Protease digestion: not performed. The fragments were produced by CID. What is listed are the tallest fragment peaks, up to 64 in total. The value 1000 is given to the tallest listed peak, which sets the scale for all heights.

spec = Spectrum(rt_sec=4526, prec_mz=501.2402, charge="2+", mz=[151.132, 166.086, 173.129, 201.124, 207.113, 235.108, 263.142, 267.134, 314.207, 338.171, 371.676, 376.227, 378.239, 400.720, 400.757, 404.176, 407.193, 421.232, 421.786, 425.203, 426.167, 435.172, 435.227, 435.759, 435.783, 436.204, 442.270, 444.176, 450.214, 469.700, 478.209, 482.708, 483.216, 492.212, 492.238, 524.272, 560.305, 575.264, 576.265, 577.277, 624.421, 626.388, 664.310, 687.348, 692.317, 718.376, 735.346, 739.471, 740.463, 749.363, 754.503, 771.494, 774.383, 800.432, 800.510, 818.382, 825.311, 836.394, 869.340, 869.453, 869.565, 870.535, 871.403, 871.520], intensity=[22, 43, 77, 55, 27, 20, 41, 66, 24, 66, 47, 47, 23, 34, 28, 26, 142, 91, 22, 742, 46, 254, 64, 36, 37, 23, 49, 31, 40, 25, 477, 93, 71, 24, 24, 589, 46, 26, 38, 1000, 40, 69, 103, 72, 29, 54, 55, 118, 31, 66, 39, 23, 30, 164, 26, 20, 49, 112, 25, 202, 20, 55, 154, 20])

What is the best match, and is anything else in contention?
AYGWVSATF, confident, 99%

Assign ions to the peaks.
166.086	y1
207.113	a2
235.108	b2
267.134	y2
338.171	y3
407.193	y4-H2O
425.203	y4
450.214	a4
478.209	b4
492.238	prec-H2O++
524.272	y5
577.277	b5
664.310	b6
735.346	b7
749.363	y7-H2O
818.382	b8-H2O
836.394	b8
Further peaks fit a co-eluting peptide: SLLDGHFVL (2+), giving b2 201.124, b3 314.207, y3 378.239, y6 687.348, y7 800.432, b8 869.453